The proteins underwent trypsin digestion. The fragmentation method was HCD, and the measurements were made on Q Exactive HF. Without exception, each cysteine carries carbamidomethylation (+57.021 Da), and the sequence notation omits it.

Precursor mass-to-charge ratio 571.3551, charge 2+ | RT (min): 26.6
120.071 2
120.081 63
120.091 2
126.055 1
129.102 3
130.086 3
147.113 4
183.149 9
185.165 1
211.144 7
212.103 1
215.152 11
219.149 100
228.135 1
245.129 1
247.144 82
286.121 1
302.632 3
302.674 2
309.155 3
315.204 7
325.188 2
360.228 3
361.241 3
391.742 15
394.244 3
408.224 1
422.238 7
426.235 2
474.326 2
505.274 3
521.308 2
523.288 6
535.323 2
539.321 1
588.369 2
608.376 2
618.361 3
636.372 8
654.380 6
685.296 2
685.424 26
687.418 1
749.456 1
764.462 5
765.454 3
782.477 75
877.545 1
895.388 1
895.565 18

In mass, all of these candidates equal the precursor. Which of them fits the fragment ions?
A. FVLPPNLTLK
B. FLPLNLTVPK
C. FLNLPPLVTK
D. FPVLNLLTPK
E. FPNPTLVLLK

Answer: A, FVLPPNLTLK.

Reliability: secure, 99%
Marked peaks: immonium F (120.08), y1-H2O (129.10), y1-NH3 (130.09), y1 (147.11), internal-LP-CO (183.15), internal-LP (211.14), internal-PN (212.10), a2 (219.15), internal-NL (228.14), b2 (247.14), internal-PPN (309.16), internal-PNL (325.19), b3 (360.23), y3 (361.24), y7 2+ (391.74), internal-LPPN (422.24), internal-PNLT (426.24), y4 (474.33), internal-PPNLT (523.29), internal-PNLTL (539.32), y5 (588.37), internal-PPNLTL (636.37), y6 (685.42), y7-H2O (764.46), y7-NH3 (765.45), y7 (782.48), y8-H2O (877.55), y8 (895.57)